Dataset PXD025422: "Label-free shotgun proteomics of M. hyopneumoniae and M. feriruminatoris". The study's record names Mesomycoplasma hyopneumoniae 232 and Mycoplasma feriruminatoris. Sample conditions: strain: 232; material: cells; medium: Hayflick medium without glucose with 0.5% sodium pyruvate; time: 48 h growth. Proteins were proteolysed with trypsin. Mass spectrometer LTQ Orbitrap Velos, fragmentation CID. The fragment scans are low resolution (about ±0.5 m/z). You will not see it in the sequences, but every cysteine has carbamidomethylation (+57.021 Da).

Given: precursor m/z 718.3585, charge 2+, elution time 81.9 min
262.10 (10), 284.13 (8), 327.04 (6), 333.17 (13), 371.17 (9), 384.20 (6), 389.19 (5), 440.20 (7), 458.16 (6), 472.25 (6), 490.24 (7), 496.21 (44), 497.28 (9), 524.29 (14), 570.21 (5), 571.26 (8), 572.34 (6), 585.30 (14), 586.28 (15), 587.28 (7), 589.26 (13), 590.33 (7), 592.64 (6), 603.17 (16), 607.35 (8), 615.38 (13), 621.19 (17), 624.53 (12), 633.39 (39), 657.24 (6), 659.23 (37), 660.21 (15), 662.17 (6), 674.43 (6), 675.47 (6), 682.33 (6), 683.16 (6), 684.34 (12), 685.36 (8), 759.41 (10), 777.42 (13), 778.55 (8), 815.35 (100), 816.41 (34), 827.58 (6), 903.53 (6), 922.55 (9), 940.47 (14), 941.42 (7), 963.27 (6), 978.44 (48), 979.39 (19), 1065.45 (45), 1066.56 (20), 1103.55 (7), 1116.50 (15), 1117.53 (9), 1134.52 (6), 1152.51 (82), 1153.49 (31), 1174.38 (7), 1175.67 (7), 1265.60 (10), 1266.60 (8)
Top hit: GLISSYVGYYADK
Estimated confidence: probable, 90%
Runners-up: GLISSYGVYYADK, unlikely, 5%
Chemical formula: C67H98N14O21
Theoretical neutral mass: 1434.7031 Da
Precursor mass error: -0.5 ppm
Share of listed intensity explained: 73%
Bonds covered: 9 of 12
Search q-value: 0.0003
Peak assignments, assuming the first: 262.10 (y2); 284.13 (b3); 333.17 (y3); 371.17 (b4); 440.20 (b5-H2O); 458.16 (b5); 496.21 (y4); 497.28 (y4 isotope); 524.29 (y9-H2O 2+); 621.19 (b6); 624.53 (y11-H2O 2+); 633.39 (y11 2+); 659.23 (y5); 660.21 (y5 isotope); 759.41 (b8-H2O); 777.42 (b8); 778.55 (b8 isotope); 815.35 (y7); 816.41 (y7 isotope); 940.47 (b9); 941.42 (b9 isotope); 978.44 (y8); 979.39 (y8 isotope); 1065.45 (y9); 1066.56 (y9 isotope); 1103.55 (b10); 1134.52 (y10-H2O); 1152.51 (y10); 1153.49 (y10 isotope); 1265.60 (y11); 1266.60 (y11 isotope)